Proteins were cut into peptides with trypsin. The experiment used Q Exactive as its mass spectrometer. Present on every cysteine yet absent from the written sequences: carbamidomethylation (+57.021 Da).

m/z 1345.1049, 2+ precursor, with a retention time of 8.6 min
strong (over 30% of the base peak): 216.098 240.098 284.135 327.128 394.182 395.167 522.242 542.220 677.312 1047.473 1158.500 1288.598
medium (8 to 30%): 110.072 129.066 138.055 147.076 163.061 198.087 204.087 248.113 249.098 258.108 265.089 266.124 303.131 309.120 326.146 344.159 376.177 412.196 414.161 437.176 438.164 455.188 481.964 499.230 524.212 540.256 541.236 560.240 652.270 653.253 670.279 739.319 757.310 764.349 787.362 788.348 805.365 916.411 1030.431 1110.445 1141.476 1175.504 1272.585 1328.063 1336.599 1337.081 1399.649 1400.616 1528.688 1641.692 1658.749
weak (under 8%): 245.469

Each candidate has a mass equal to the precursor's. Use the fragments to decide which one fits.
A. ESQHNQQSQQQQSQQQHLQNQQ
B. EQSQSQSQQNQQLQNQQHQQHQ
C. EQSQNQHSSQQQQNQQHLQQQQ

Selected: B, EQSQSQSQQNQQLQNQQHQQHQ.

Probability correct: 99%
Annotation:
y1	147.076
y2	284.135
y3	412.196
y4	540.256
y5	677.312
y6	805.365
y8	1047.473
y10	1288.598
y13	1658.749
b2	258.108
b5	560.240
y1-18	129.066
y2-18	266.124
y3-18	394.182
y3-17	395.167
y4-18	522.242
y6-17	788.348
y7-17	916.411
y8-17	1030.431
y9-17	1158.500
y11-17	1399.649
y12-17^2	764.349
b2-18	240.098
b3-18	327.128
b4-18	455.188
b5-18	542.220
b6-18	670.279
b7-18	757.310
parent-17^2	1336.599
internal-QS-18	198.087
internal-QS	216.098
internal-SQS	303.131
internal-QSQ-18	326.146
internal-QSQ	344.159
internal-QQNQ	499.230
imm(H)	110.072